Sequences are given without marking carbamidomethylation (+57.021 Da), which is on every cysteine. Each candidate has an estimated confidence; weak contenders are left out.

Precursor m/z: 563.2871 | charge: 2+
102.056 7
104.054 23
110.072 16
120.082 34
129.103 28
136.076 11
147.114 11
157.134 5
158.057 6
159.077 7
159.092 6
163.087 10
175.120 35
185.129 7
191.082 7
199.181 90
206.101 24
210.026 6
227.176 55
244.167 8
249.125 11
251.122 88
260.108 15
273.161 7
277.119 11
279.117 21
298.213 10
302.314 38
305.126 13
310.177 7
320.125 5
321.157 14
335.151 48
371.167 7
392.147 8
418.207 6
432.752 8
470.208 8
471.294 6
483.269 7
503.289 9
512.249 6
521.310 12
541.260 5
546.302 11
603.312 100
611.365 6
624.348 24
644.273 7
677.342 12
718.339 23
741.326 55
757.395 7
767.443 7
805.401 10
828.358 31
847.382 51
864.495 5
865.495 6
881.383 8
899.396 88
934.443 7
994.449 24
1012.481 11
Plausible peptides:
  LLASPSSCYK (confidence 0.99)
Modifications: only the fixed ones
Formula: C49H80N12O16S
Calculated monoisotopic mass: 1124.5536 Da
Precursor mass error: +5.4 ppm
Intensity explained: 34%
Backbone bonds with an ion: 8 of 9
Species: Bos taurus
Precursor neutral mass: 1124.560 Da
Peptide ends: one end was not made by the enzyme
Residues the ladder does not order: none
Peaks accounted for:
147.114,y1
310.177,y2
470.208,y3
644.273,y5
741.326,y6
371.167,y6++
828.358,y7
899.396,y8
1012.481,y9
227.176,b2
298.213,b3
129.103,y1-H2O
881.383,y8-H2O
199.181,a2
136.076,imm(Y)

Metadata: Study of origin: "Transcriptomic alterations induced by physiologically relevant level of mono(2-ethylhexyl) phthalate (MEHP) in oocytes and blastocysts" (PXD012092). The sample was prepared from Bos taurus. Experimental condition: material: in vitro matured oocytes (pool of 200). The protease used was trypsin. Run on Q Exactive.